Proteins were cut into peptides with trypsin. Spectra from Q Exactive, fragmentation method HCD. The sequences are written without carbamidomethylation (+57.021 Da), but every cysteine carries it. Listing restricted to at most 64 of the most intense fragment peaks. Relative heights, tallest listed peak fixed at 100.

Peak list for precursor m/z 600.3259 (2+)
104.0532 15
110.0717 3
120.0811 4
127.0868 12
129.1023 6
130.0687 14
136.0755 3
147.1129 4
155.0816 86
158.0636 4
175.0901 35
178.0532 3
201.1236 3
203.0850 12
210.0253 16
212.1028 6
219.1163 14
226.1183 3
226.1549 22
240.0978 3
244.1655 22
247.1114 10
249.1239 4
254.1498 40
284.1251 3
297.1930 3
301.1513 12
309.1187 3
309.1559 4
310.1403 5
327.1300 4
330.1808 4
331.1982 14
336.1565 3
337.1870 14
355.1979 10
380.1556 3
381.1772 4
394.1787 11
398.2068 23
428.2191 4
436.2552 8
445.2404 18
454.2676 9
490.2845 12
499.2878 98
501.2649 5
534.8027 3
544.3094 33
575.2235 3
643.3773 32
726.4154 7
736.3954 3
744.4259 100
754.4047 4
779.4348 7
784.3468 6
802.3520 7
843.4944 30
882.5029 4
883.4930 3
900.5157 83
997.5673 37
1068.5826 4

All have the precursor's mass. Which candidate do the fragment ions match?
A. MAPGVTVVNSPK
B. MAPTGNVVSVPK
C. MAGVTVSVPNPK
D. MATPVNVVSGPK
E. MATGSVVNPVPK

Choice A, MAPGVTVVNSPK. For the b and y ions, the match counts are 13 for A, 7 for B, 6 for C, 6 for D and 6 for E.

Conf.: 0.99
Peaks accounted for:
ion	m/z
y7	744.4259
y10^2	499.2878
int. PG	155.0816
y9	900.5157
int. PGV	254.1498
y10	997.5673
a2	175.0901
y5	544.3094
y6	643.3773
y8	843.4944
int. VNSP	398.2068
y2-H2O	226.1549
y2	244.1655
y4	445.2404
M immonium	104.0532
y3	331.1982
b2	203.0850
int. VNS	301.1513
int. PG-CO	127.0868
y10-H2O^2	490.2845
int. PGVT	355.1979
int. PGVTV	454.2676
y7-H2O	726.4154
y1-H2O	129.1023
y1	147.1129
y9-H2O	882.5029
int. VT	201.1236
y9-NH3	883.4930
y11^2	534.8027
int. APG	226.1183